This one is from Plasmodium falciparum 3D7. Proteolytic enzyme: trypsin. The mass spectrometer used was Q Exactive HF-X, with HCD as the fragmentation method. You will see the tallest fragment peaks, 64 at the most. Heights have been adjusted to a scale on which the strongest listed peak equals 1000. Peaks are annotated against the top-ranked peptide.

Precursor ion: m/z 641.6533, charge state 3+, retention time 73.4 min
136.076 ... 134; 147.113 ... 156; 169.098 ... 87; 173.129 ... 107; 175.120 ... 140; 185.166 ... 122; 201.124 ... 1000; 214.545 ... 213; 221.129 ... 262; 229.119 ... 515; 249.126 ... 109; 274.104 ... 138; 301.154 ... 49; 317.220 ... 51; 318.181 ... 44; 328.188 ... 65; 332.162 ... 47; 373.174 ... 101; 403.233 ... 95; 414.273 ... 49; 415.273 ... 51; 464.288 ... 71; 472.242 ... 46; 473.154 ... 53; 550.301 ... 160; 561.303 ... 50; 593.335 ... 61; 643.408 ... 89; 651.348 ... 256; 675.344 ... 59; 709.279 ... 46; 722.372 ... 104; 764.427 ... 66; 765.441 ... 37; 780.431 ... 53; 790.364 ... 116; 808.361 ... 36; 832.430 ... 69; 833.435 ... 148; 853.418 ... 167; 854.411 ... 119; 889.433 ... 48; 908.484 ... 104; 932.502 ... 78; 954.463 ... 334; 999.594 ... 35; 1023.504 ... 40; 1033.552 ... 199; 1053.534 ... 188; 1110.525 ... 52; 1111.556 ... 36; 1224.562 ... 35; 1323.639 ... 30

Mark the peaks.
175.120 y1 +R, 403.233 y3 +LD, 550.301 y4 +F, 651.348 y5 +T, 764.427 y6 +L, 908.484 y8 +GS, 1023.504 y9 +D, 1110.525 y10 +S, 1224.562 y11 +N, 1323.639 y12 +V, 274.104 b3 +TGD, 373.174 b4 +V, 472.242 b5 +V, 833.435 y7-H2O, 301.154 int. VNS

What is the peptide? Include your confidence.
- TGDVVQVNSDGSLTFLDR: 99%
Looks chimeric with: DIVTMEEFAVK/2 at m/z 641.32, with 147.113 y1, 229.119 b2, 317.220 y3, 328.188 b3, 464.288 y4, 722.372 y6, 853.418 y7, 954.463 y8, 1053.534 y9